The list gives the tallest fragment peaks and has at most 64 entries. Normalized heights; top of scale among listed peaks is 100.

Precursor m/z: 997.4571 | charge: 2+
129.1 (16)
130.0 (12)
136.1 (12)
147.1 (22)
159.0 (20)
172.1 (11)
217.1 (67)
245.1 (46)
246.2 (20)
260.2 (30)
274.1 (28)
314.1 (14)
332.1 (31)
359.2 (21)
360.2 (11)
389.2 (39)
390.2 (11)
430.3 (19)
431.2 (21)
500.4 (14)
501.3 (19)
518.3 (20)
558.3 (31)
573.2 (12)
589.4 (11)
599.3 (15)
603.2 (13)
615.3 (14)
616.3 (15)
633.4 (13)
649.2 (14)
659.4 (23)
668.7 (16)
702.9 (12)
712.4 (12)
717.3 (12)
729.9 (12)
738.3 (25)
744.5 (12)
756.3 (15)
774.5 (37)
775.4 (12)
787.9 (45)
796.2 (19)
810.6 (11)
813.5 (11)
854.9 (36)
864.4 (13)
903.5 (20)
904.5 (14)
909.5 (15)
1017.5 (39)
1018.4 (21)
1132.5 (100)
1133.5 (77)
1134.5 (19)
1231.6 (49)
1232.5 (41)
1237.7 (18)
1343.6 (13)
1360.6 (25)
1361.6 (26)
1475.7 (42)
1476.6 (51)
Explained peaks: y_1 +K 147.1, y_2 +I 260.2, y_3 +V 359.2, y_4 +A 430.3, y_5 +A 501.3, y_6 +G 558.3, y_7 +T 659.4, y_8 +D 774.5, y_9 +E 903.5, y_10 +N[Deamidated] 1018.4, y_11 +D 1133.5, y_13 +EV 1361.6, y_14 +D 1476.6, b_2 +ML 245.1, b_3 +S 332.1, b_4 +W 518.3, b_5 +D 633.4, y_1-H2O 129.1, y_8-H2O 756.3, y_13-H2O 1343.6, y_14-H2O++ 729.9, b_3-H2O 314.1, b_5-H2O 615.3, a_2 217.1, imm(W) 159.0, y_8 M+1 775.4, y_9 M+1 904.5, y_11 M+1 1134.5
Best match: MLSWDEVDN[Deamidated]EDTGAAVIK
Probability: 0.90
Mods: deamidation on N9
Calculated mass: 1992.8986 Da
Mass error: +0.5 ppm
Matched intensity: 47%
Cleavages seen: 15 of 17
Order not fixed by the main ion series: M1-L2, E6-V7

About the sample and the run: The peptides result from digestion with trypsin. Acquisition: HCD on Orbitrap Fusion. Low-resolution MS/MS; allow 0.5 m/z on fragment masses.